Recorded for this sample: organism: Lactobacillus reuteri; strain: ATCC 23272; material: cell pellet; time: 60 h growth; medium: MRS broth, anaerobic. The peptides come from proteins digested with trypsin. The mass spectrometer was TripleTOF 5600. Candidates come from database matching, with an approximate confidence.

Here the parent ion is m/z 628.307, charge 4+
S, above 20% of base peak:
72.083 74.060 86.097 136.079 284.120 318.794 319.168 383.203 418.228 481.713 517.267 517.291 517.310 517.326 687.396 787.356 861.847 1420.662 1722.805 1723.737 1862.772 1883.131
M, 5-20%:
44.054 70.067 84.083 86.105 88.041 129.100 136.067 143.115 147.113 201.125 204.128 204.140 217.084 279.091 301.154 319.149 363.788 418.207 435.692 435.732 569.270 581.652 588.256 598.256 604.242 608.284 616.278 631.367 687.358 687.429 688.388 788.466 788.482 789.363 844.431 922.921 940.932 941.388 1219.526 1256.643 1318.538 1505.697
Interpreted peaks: 517.291 -> y5; 1862.772 -> b18-H2O; 86.097 -> L/I immonium; 72.083 -> V immonium; 319.168 -> y3; 418.228 -> y4; 687.396 -> y7; 284.120 -> internal PGE; 74.060 -> y1++; 136.079 -> a1; 1722.805 -> b16; 1420.662 -> y14; 789.363 -> b7; 940.932 -> b18++; 1219.526 -> b11; 70.067 -> P immonium; 201.125 -> internal VT; 88.041 -> D immonium; 788.466 -> y8; 129.100 -> y1-H2O; 279.091 -> b2; 688.388 -> y7 M+1; 84.083 -> K-NH3 immonium; 147.113 -> y1; 204.140 -> y2; 301.154 -> y3-H2O; 217.084 -> internal TD; 604.242 -> b5
Ranking:
* YDSTHGKFPGEVTSTDTGIVVDGK	confident
Bond coverage: 13 of 23
Species: Limosilactobacillus reuteri
Stretches of unproven order: Y1-D2, S3-H5, G6-K7, F8-G10, V12-D16